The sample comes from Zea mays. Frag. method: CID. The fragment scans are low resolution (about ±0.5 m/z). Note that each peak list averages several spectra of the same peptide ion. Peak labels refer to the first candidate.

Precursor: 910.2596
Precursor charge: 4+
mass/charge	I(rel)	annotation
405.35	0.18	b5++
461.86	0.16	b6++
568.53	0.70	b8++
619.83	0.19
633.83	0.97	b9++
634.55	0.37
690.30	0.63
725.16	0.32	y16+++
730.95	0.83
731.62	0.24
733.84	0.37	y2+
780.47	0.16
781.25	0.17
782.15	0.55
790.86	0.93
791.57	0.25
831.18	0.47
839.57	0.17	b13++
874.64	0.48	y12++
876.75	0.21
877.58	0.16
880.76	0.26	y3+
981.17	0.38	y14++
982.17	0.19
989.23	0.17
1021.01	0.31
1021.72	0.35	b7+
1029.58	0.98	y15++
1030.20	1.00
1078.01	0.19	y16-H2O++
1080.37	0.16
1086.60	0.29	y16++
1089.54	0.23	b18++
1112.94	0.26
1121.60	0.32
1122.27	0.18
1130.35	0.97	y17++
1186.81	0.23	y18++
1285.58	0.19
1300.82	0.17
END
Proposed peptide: [TMT6plex]-HC[Carbamidomethyl]PNALVNMISNPVNSTVPIAAEVFK[TMT6plex]K[TMT6plex]
Probability correct: 99%
Modifications: a TMT 6/10/11-plex tag on the N-terminus, carbamidomethylation on C2, a TMT 6/10/11-plex tag on K26 and a TMT 6/10/11-plex tag on K27; Molecular formula: C154[13C]12H272N39[15N]3O44S2; Calculated monoisotopic mass: 3637.0093 Da; Intensity explained: 47%; Backbone bonds with an ion: 13 of 26; Residues the ladder does not order: H1-A5, V14-N15, S16-V18, P19-V24